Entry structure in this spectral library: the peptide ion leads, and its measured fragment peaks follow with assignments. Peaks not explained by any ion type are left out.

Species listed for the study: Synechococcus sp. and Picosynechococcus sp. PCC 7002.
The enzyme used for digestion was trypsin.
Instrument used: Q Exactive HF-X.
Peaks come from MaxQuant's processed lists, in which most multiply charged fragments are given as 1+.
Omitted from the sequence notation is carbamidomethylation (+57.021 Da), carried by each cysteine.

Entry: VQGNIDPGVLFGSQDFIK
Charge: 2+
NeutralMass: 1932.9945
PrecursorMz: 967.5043
mzs: [1706.855, 1422.723, 1404.717, 1307.694, 1290.673, 1289.687, 1210.629, 1153.615, 1054.549, 941.470, 880.446, 794.399, 781.382, 737.387, 650.349, 627.305, 610.282, 522.290, 512.281, 495.255, 484.286, 407.265, 400.183, 399.198, 382.172, 371.202, 300.129, 285.155, 260.195, 254.149, 228.134, 211.107, 200.139]
intensities: [10, 25, 2, 100, 2, 3, 7, 4, 27, 20, 4, 15, 2, 3, 3, 6, 4, 3, 6, 2, 5, 3, 6, 8, 5, 3, 4, 11, 3, 6, 28, 10, 6]
annotation: ["y16+", "y13+", "y13-H2O+", "y12+", "y12-NH3+", "y12-H2O+", "y11+", "y10+", "y9+", "y8+", "b9+", "y7+", "b8+", "y6+", "y5+", "b6+", "b6-NH3+", "y4+", "b5+", "b5-NH3+", "a5+", "y3+", "int(GNID)", "b4+", "b4-NH3+", "a4+", "int(QGN)", "b3+", "y2+", "int(PGV)", "b2+", "b2-NH3+", "a2+"]
Confidence: 0.99

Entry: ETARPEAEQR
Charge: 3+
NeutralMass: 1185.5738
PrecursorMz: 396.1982
mzs: [956.494, 885.457, 729.352, 666.320, 632.302, 614.290, 529.268, 503.256, 440.226, 432.216, 414.206, 356.174, 329.191, 303.178, 286.151, 227.103, 213.087]
intensities: [46, 24, 46, 27, 23, 25, 12, 43, 100, 30, 11, 8, 12, 91, 15, 25, 14]
annotation: ["y8+", "y7+", "y6+", "b6-H2O+", "y5+", "y5-H2O+", "y9++", "y4+", "b4-H2O+", "y3+", "y3-H2O+", "y6-H2O++", "int(TAR)", "y2+", "y2-NH3+", "int(PE)", "b2-H2O+"]
Confidence: 0.99

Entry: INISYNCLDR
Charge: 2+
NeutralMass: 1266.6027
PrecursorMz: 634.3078
mzs: [1154.537, 1040.477, 927.397, 840.365, 677.290, 563.251, 228.134, 211.107, 200.139]
intensities: [32, 56, 98, 39, 20, 20, 100, 33, 23]
annotation: ["y9+", "y8+", "y7+", "y6+", "y5+", "y4+", "b2+", "b2-NH3+", "a2+"]
Confidence: 0.99